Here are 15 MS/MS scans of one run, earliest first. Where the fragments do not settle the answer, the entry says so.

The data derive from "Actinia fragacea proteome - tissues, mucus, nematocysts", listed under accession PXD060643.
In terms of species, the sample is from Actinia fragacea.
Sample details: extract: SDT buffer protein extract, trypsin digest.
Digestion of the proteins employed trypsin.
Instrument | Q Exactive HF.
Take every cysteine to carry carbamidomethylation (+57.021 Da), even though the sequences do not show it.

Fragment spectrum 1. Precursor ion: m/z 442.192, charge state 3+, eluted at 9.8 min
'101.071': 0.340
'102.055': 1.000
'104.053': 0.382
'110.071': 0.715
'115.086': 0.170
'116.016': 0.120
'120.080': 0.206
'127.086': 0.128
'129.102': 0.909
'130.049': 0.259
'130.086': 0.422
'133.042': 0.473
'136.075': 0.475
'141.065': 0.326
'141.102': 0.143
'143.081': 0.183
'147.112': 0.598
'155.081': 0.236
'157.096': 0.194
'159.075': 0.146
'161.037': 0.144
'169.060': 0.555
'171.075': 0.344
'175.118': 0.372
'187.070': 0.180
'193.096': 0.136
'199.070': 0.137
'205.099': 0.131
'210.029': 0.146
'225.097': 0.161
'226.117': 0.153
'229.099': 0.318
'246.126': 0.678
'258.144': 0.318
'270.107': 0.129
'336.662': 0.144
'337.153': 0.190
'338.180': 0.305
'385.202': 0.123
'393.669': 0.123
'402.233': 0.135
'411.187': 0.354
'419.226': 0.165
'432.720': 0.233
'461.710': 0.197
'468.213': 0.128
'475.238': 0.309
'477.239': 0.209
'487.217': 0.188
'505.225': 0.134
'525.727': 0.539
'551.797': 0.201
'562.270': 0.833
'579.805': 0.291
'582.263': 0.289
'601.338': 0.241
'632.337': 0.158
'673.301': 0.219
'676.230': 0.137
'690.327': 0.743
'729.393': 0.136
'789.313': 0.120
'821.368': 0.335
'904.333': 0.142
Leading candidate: unknown
Measured neutral mass: 1323.554 Da

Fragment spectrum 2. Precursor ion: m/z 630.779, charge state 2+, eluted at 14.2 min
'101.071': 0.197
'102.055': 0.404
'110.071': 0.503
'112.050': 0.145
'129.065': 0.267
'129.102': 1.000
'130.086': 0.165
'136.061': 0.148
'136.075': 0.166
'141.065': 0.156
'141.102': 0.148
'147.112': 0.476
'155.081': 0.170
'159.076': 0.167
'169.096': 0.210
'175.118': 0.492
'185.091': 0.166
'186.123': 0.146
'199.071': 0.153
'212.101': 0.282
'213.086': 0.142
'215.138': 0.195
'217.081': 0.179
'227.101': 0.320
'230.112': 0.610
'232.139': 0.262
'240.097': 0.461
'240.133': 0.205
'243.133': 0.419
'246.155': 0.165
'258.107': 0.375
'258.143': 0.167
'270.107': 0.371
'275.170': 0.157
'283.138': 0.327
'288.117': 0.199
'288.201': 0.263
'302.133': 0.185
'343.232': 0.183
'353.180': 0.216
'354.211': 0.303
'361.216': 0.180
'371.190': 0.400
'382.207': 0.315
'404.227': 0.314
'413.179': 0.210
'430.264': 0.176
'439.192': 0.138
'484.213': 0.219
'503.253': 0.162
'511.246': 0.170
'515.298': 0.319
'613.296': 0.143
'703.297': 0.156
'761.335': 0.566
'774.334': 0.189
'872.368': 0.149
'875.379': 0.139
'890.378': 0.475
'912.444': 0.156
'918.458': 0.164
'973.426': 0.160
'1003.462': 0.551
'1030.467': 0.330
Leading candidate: unidentified
Measured neutral mass: 1259.543 Da

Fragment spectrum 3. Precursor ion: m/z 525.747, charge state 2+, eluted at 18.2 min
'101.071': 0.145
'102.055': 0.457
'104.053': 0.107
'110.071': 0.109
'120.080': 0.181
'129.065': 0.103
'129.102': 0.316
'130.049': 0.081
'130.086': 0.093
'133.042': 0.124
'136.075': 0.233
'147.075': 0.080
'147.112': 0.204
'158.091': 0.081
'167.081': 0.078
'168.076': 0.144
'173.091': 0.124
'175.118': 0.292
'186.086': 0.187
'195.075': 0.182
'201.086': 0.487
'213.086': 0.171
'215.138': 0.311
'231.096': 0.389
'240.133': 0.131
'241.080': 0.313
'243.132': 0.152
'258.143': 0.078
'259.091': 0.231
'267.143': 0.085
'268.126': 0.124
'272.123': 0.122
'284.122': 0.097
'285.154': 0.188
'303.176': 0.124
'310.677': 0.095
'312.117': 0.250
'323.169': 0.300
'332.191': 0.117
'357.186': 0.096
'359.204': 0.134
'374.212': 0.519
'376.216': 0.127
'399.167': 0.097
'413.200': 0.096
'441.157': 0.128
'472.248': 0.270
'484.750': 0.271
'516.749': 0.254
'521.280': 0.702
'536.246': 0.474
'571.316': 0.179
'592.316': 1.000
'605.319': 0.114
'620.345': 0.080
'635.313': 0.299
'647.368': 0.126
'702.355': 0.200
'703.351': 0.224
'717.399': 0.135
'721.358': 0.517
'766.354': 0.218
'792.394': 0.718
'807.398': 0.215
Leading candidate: not identified
Measured neutral mass: 1049.479 Da

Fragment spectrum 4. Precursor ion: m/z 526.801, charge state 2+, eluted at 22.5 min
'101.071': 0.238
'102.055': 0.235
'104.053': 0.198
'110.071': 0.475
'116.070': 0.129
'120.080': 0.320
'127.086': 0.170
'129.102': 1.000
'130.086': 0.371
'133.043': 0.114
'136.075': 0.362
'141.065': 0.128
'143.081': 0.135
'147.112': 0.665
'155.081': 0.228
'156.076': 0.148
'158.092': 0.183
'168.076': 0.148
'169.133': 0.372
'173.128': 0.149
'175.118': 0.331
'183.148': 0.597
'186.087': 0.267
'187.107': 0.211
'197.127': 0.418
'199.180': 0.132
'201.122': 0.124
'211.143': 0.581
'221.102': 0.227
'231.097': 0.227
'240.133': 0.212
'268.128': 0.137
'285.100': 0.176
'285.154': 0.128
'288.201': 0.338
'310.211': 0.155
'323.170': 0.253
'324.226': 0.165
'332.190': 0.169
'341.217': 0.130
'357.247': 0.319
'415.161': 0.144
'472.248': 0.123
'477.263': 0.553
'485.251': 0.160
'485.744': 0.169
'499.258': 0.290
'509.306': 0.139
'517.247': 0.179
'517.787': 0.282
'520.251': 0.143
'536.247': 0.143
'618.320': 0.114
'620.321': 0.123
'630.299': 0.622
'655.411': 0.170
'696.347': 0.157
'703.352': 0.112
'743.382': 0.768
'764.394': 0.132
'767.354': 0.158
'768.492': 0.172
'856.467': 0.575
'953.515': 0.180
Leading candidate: VPLIMTGGHK
Estimated probability: 95%
Bond coverage: 6 of 9 | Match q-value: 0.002 | Protein: 2,3-bisphosphoglycerate-independent phosphoglycerate mutase (LOC116302246, A0A6P8IKM3) | Measured neutral mass: 1051.587 Da
Interpreted peaks:
104.053	M immonium
110.071	H immonium
129.102	y(1)-18
130.086	y(1)-17
147.112	y(1)
169.133	a(2)
197.127	b(2)
310.211	b(3)
324.226	internal PLI
477.263	y(9)(2+)
499.258	y(5)
517.787	precursor-18(2+)
630.299	y(6)
743.382	y(7)
856.467	y(8)
953.515	y(9)

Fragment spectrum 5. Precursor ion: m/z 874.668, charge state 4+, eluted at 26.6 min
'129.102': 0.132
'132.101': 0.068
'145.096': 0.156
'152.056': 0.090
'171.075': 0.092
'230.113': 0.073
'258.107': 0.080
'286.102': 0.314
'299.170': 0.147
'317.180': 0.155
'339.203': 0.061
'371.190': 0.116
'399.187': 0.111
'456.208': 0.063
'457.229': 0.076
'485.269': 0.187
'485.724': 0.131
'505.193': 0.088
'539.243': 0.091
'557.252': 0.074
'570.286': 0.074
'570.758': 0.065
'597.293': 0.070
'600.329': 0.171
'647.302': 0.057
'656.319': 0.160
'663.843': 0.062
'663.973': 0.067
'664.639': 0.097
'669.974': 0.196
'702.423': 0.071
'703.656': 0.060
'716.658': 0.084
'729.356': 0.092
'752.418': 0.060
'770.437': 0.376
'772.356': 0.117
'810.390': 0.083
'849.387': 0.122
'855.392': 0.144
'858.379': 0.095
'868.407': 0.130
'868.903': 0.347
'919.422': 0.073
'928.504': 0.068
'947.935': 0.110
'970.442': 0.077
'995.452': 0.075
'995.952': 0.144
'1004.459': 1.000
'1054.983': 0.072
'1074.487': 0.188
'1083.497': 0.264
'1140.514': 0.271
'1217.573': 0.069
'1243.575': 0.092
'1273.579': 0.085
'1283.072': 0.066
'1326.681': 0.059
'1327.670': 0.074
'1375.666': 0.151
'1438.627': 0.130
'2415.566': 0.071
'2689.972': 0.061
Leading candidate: no confident match
Measured neutral mass: 3494.643 Da

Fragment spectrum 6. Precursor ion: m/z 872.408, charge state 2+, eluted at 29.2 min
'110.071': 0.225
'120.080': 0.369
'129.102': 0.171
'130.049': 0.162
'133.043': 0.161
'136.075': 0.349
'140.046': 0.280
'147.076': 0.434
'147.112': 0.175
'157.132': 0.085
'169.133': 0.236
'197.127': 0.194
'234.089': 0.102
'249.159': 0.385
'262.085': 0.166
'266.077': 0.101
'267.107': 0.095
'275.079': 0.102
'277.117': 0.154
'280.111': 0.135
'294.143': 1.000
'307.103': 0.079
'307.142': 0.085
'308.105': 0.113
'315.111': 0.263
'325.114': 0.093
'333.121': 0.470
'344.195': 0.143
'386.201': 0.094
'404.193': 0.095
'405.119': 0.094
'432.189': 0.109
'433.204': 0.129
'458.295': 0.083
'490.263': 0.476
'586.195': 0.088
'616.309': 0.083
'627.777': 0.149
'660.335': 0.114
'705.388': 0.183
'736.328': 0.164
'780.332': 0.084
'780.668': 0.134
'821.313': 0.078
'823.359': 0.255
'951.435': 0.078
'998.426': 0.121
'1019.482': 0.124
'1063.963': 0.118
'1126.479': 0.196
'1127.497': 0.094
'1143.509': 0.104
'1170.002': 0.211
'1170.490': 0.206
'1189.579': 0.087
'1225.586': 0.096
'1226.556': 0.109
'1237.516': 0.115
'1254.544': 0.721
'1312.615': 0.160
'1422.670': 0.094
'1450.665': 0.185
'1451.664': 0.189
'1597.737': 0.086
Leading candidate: no reliable match
Measured neutral mass: 1742.801 Da

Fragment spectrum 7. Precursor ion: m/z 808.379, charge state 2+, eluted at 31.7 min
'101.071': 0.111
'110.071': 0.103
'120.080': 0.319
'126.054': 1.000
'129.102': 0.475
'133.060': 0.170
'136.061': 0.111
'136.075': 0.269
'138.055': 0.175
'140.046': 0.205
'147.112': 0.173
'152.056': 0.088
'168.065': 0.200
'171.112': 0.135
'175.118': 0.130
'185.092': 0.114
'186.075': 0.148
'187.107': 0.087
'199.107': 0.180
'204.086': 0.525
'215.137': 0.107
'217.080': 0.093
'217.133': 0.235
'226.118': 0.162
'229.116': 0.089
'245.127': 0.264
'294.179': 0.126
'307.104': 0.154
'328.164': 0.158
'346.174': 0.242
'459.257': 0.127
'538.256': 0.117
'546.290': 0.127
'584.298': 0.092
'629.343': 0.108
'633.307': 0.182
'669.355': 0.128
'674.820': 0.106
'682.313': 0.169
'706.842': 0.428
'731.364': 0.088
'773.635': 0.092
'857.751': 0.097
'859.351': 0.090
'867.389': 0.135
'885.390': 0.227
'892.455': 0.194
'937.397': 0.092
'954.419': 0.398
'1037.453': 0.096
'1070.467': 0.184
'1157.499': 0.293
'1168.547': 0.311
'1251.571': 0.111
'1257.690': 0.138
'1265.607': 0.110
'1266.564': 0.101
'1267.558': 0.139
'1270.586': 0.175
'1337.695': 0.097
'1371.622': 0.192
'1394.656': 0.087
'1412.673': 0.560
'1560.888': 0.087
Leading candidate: unassigned
Measured neutral mass: 1614.743 Da

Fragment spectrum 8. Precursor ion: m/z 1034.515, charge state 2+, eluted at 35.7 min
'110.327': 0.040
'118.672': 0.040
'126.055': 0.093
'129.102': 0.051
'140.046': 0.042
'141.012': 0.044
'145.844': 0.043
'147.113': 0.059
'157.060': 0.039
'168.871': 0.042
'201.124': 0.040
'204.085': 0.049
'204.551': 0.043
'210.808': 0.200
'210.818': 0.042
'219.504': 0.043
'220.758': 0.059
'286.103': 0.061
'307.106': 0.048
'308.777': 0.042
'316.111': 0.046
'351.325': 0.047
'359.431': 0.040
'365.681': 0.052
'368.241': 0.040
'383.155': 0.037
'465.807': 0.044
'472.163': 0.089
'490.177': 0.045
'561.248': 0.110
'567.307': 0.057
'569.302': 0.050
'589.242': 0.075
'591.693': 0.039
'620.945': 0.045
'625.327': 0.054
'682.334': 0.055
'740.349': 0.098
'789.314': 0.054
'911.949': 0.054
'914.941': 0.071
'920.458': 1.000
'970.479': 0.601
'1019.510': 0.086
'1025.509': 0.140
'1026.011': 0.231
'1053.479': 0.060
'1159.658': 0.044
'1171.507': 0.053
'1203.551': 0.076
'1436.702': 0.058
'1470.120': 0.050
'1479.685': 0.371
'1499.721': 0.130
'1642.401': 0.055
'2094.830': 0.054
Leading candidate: no confident match
Measured neutral mass: 2067.015 Da

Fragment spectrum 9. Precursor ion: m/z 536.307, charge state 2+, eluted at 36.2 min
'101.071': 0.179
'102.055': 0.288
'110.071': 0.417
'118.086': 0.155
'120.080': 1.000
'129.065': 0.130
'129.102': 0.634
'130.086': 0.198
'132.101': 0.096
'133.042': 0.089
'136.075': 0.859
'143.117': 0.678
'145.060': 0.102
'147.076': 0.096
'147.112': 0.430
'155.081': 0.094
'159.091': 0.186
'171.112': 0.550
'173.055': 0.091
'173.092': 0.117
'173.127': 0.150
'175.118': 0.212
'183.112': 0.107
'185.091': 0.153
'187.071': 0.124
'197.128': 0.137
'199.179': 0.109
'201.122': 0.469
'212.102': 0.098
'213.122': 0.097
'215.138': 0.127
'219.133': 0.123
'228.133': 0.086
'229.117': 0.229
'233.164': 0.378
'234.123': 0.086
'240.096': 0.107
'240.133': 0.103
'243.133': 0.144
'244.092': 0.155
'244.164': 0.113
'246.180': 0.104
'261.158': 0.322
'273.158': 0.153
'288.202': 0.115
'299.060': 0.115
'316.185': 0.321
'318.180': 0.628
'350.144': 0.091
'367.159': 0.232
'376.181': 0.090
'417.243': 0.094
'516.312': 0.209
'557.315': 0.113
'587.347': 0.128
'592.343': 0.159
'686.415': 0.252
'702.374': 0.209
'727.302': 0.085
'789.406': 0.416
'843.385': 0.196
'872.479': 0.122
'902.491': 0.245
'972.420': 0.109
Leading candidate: no peptide assigned
Measured neutral mass: 1070.599 Da

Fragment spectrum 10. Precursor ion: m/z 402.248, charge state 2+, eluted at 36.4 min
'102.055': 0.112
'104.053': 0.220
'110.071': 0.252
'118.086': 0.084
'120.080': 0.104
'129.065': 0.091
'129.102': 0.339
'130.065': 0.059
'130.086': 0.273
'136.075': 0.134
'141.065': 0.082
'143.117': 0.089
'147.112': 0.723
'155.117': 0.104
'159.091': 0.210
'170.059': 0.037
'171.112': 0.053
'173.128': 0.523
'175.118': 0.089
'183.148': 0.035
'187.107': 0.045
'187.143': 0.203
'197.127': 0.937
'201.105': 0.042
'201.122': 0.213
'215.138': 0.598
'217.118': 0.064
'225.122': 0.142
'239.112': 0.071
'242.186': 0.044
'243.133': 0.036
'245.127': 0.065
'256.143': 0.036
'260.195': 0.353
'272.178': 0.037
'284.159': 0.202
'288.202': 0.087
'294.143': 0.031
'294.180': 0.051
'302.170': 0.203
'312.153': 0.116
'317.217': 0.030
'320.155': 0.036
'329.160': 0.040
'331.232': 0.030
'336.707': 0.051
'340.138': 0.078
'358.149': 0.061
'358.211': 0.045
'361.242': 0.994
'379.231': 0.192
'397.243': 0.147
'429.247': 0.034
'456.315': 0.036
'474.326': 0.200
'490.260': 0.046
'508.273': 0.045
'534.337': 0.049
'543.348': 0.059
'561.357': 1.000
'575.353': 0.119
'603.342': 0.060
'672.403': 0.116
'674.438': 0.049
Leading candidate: ELSITLK
Estimated probability: 95%
Bond coverage: 6 of 6 | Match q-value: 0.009 | Measured neutral mass: 802.481 Da
Interpreted peaks:
102.055	a(1)
129.102	y(1)-18
130.086	y(1)-17
147.112	y(1)
173.128	internal LS-28
201.122	internal LS
215.138	a(2)
225.122	b(2)-18
242.186	y(2)-18
243.133	b(2)
260.195	y(2)
272.178	y(5)-18(2+)
302.170	a(3)
312.153	b(3)-18
361.242	y(3)
456.315	y(4)-18
474.326	y(4)
543.348	y(5)-18
561.357	y(5)
674.438	y(6)

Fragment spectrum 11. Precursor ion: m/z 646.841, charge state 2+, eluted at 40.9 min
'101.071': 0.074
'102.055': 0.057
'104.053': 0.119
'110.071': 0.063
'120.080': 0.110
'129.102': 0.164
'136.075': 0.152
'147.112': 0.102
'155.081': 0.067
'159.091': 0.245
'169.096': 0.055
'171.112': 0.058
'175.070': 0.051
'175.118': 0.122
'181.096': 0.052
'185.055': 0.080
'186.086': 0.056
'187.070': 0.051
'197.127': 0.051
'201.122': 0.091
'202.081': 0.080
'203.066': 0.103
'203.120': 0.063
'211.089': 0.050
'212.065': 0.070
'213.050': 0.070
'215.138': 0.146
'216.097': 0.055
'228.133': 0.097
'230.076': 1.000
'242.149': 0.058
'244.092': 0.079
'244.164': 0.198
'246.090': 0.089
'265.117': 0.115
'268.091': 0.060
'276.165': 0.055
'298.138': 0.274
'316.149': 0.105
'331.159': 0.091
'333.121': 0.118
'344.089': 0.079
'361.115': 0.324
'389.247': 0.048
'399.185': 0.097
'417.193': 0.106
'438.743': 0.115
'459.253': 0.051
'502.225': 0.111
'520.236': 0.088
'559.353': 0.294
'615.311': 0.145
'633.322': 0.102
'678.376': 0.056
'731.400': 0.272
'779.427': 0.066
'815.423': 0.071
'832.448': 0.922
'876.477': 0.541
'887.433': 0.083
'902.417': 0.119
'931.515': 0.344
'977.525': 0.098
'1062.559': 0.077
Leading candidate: DSLTPTYGTIPK
Estimated probability: 99%
Bond coverage: 7 of 11 | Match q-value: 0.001 | Protein: Fermitin family homolog 2-like (LOC116308957, A0A6P8JGB6) | Measured neutral mass: 1291.667 Da
Interpreted peaks:
129.102	y(1)-18
136.075	Y immonium
147.112	y(1)
175.070	a(2)
185.055	b(2)-18
203.066	b(2)
244.164	y(2)
298.138	b(3)-18
316.149	b(3)
399.185	b(4)-18
417.193	b(4)
438.743	y(8)(2+)
520.236	internal PTYGT
633.322	internal PTYGTI
678.376	y(6)
779.427	y(7)
876.477	y(8)
977.525	y(9)

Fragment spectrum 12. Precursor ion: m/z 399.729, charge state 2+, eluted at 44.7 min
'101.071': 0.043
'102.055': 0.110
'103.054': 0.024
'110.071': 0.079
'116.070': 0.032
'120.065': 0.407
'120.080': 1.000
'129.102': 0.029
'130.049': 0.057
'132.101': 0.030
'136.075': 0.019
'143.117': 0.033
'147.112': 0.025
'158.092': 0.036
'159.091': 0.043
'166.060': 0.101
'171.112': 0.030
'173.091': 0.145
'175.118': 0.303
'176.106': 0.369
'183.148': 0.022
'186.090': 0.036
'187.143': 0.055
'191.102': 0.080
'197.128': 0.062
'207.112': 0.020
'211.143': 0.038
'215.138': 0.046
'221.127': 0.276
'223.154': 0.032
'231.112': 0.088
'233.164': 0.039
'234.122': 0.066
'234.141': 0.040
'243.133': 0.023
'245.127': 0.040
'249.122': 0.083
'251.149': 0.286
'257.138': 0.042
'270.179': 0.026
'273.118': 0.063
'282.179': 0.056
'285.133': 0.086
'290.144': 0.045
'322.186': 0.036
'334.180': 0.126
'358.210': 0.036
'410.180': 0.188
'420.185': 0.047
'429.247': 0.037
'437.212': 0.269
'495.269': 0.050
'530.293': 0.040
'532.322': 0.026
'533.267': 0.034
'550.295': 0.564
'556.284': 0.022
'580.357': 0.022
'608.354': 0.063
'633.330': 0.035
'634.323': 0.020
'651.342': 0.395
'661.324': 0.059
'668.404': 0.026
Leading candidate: no confident match
Measured neutral mass: 797.443 Da

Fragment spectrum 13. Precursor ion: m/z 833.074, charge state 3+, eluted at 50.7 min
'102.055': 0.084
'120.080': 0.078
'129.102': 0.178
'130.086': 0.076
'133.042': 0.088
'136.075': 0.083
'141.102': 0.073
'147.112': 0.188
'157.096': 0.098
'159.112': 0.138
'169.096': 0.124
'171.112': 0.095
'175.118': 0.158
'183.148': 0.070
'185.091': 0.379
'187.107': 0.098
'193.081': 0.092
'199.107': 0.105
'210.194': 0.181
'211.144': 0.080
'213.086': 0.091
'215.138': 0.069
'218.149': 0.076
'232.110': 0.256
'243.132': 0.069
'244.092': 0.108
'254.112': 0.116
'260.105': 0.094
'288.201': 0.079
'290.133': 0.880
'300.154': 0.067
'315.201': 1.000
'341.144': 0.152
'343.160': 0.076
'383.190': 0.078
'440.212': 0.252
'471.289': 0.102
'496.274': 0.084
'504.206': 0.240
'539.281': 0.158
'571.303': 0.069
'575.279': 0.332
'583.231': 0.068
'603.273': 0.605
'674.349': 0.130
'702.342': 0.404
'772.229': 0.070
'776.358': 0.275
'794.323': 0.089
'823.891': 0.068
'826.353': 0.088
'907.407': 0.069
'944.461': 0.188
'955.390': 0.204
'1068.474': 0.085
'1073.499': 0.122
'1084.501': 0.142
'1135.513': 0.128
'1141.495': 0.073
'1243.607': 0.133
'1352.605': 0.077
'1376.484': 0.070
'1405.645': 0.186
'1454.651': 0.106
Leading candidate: SVPTGPDDSGVEIGLESEQEGVPAK
Estimated probability: 90%
Bond coverage: 10 of 24 | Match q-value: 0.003 | Protein: Ubiquitin carboxyl-terminal hydrolase (LOC116305570, A0A6P8IWA9) | Measured neutral mass: 2496.200 Da
Interpreted peaks:
102.055	E immonium
129.102	y(1)-18
130.086	y(1)-17
147.112	y(1)
159.112	a(2)
169.096	b(2)-18
187.107	b(2)
218.149	y(2)
300.154	internal EIG
315.201	y(3)
383.190	internal EGVP
471.289	y(5)
539.281	b(6)
583.231	internal PTGPDD
944.461	y(9)
1073.499	y(10)
1141.495	b(12)
1243.607	y(12)

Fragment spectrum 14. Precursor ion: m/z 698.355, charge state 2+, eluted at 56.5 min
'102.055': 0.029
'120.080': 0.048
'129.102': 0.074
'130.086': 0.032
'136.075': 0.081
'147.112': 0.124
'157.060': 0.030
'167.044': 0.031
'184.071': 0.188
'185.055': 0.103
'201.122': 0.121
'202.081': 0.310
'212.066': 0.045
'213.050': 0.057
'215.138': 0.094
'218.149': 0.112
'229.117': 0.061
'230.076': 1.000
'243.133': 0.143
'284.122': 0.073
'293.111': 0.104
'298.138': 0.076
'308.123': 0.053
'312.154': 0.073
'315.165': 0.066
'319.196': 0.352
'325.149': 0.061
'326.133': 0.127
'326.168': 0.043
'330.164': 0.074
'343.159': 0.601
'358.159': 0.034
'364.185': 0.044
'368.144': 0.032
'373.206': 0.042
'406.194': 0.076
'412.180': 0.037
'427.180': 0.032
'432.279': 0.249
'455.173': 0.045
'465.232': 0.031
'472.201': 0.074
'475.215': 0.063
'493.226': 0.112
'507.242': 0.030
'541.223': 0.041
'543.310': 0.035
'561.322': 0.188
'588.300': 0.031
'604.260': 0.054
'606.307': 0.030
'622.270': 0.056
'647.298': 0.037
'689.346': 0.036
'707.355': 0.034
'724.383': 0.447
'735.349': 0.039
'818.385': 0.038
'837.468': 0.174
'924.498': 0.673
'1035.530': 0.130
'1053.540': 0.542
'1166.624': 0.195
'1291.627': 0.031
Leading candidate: no peptide assigned
Measured neutral mass: 1394.695 Da

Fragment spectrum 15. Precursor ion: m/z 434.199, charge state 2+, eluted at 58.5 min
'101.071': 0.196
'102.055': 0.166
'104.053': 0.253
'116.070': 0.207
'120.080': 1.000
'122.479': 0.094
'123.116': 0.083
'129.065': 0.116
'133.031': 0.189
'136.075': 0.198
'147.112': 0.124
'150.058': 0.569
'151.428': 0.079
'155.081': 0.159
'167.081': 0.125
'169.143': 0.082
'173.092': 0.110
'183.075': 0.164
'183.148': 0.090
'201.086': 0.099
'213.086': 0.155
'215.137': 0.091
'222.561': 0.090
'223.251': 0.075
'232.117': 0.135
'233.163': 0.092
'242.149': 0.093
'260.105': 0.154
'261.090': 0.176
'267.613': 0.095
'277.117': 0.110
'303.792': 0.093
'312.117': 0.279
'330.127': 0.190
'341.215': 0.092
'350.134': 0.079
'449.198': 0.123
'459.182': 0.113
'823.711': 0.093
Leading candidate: none found
Measured neutral mass: 866.383 Da